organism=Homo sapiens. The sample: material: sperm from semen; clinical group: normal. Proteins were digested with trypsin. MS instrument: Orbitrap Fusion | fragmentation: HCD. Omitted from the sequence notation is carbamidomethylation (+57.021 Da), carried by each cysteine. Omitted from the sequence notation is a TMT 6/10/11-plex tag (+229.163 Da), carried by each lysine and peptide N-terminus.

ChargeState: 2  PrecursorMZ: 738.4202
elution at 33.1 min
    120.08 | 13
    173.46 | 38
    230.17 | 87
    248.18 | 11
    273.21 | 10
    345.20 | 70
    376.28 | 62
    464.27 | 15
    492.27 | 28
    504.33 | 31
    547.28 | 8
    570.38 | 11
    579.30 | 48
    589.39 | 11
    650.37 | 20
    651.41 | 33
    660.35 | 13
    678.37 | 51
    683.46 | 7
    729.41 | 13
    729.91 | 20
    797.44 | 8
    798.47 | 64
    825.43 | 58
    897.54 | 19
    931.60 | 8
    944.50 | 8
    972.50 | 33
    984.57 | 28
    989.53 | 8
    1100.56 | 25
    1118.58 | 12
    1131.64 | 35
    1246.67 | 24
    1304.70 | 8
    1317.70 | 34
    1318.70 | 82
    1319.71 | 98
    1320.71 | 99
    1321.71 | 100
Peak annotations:
m/z 376.28: y1+
m/z 504.33: y2+
m/z 651.41: y3+
m/z 798.47: y4+
m/z 897.54: y5+
m/z 984.57: y6+
m/z 1131.64: y7+
m/z 345.20: b1+
m/z 492.27: b2+
m/z 579.30: b3+
m/z 678.37: b4+
m/z 825.43: b5+
m/z 972.50: b6+
m/z 1100.56: b7+
m/z 660.35: b4-H2O+
m/z 464.27: a2+
m/z 650.37: a4+
m/z 797.44: a5+
m/z 944.50: a6+
m/z 729.41: precursor-H2O++
m/z 729.91: precursor-NH3++
m/z 120.08: F immonium
m/z 230.17: tag ion
Rank 1: DFSVFFQK
Match confidence: near certain, 99%
Competing matches: none
Modified residues: only the fixed ones | Elemental formula: C66[13C]8H108N12[15N]2O17 | Calculated mass: 1474.8226 Da | Mass error: +2.2 ppm | Matched intensity: 58% | Bond coverage: 7 of 7 | From protein: Mitochondrial proton/calcium exchanger protein (LETM1, O95202) | Protein's organism: Homo sapiens | Observed mass: 1474.826 Da | Order taken from the database: none